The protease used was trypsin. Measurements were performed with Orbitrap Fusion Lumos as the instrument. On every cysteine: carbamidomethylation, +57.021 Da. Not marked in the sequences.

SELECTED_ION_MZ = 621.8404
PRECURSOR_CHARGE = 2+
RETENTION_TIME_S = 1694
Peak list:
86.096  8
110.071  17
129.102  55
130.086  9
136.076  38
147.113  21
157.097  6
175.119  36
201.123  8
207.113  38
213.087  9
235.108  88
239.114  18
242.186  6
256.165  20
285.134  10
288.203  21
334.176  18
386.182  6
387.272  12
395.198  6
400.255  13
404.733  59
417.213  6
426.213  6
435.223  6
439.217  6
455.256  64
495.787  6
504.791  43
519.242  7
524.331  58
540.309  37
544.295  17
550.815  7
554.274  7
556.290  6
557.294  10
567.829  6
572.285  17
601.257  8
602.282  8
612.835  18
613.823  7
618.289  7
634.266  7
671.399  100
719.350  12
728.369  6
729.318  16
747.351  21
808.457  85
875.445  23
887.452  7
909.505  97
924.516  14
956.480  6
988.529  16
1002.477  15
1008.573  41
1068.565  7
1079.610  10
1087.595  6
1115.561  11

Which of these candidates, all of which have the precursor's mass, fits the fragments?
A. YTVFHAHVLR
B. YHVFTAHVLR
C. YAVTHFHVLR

Chosen: C (YAVTHFHVLR).

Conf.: firm
What each peak is:
- y1 +R, 175.119
- y2 +L, 288.203
- y3 +V, 387.272
- y4 +H, 524.331
- y5 +F, 671.399
- y6 +H, 808.457
- y6(2+), 404.733
- y7 +T, 909.505
- y7(2+), 455.256
- y8 +V, 1008.573
- y8(2+), 504.791
- y9 +A, 1079.610
- y9(2+), 540.309
- b2 +YA, 235.108
- b3 +V, 334.176
- b4 +T, 435.223
- b5 +H, 572.285
- b6 +F, 719.350
- b9 +HVL, 1068.565
- y8-H2O(2+), 495.787
- b4-H2O, 417.213
- b5-H2O, 554.274
- a2, 207.113
- prec-H2O(2+), 612.835
- int. VT, 201.123
- int. TH, 239.114
- int. HF, 285.134
- int. THF, 386.182
- imm L/I, 86.096
- imm H, 110.071
- imm Y, 136.076
Probable co-eluting peptide: KLDSVVYYEK [z=2] - y1 147.113, b2 242.186, y3 439.217, y4 602.282, y7 887.452, y8 1002.477, y9 1115.561